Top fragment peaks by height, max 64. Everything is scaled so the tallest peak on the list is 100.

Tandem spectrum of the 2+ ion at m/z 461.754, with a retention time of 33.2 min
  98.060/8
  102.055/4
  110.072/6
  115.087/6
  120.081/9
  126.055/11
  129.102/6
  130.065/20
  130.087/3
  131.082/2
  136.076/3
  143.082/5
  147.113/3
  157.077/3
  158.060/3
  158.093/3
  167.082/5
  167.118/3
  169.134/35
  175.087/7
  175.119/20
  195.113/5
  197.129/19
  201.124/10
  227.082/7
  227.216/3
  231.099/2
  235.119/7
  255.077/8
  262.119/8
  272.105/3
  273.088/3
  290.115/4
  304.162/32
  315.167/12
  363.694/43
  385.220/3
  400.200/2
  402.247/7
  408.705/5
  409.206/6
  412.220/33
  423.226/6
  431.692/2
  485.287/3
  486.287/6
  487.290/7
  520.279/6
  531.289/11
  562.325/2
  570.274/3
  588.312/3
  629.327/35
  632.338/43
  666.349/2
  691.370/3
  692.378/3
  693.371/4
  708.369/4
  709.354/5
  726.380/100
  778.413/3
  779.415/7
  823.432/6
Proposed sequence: VPPPLDER (prob. 99%)
Modifications: none
Matched intensity: 57%
Cleavages seen: 5 of 7
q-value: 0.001
Organism: Danio rerio
Measured neutral mass: 921.493 Da
Order not shown by the fragments: P4-D6
Peak annotations: 726.38 is y6 | 363.69 is y6^2 | 629.33 is y5 | 169.13 is a2 | 412.22 is y7^2 | 304.16 is y2 | 175.12 is y1 | 197.13 is b2 | 315.17 is y5^2 | 423.23 is internal PPLD | 823.43 is y7 | 520.28 is internal PPPLD | 709.35 is y6-17 | 195.11 is internal PP | 102.06 is imm E | 708.37 is y6-18 | 167.12 is internal PP-28 | 158.09 is y1-17

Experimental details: The sample was prepared from Danio rerio. The peptides result from digestion with trypsin. Ion dissociation was performed by HCD.